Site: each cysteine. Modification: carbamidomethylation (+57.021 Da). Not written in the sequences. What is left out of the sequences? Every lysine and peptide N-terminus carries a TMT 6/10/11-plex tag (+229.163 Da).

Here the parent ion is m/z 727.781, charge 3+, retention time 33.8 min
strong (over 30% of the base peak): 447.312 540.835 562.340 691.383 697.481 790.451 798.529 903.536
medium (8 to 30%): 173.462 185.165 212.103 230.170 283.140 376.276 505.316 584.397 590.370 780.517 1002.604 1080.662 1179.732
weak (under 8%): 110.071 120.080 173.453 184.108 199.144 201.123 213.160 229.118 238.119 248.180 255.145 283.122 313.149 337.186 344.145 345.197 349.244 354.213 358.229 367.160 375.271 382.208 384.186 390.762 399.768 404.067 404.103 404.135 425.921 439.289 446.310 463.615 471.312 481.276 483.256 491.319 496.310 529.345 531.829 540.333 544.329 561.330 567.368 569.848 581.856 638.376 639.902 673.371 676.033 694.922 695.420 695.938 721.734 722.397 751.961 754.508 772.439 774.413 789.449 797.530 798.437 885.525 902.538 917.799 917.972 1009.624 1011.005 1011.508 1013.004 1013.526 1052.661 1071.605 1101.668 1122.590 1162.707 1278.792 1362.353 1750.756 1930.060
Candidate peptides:
- QLLLTPNAVVIVEDAK, probability 99%
Cleavages seen: 14 of 15; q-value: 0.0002; Source protein: Unconventional myosin-Ic (MYO1C, O00159); Organism: Homo sapiens; Precursor neutral mass: 2180.321 Da; Order not fixed by the main ion series: P6-N7
Assigned peaks:
184.108 → int(PN-CO)
185.165 → int(VI-CO)
199.144 → int(VV)
201.123 → int(VE-CO)
212.103 → int(PN)
213.160 → int(VI)
229.118 → int(VE)
230.170 → tag ion
283.140 → int(PNA)
313.149 → int(TPN)
337.186 → y4-H2O^2+
344.145 → int(VED)
358.229 → b1
376.276 → y1
382.208 → int(PNAV)
384.186 → int(TPNA)
447.312 → y2
471.312 → b2
481.276 → int(PNAVV)
544.329 → y3-H2O
562.340 → y3
567.368 → b3-NH3
584.397 → b3
673.371 → y4-H2O
691.383 → y4
697.481 → b4
772.439 → y5-H2O
780.517 → b5-H2O
790.451 → y5
798.529 → b5
885.525 → y6-H2O
903.536 → y6
1002.604 → y7
1009.624 → b7
1052.661 → a8
1080.662 → b8
1101.668 → y8
1162.707 → b9-NH3
1179.732 → b9
1278.792 → b10

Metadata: Source species: Homo sapiens. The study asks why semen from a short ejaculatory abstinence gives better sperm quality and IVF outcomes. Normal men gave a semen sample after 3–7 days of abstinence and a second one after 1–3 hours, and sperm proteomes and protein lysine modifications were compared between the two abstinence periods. Sample details: material: sperm from semen; clinical group: normal. Digestion was done with trypsin. The spectra come from Orbitrap Fusion, and fragmentation was by HCD.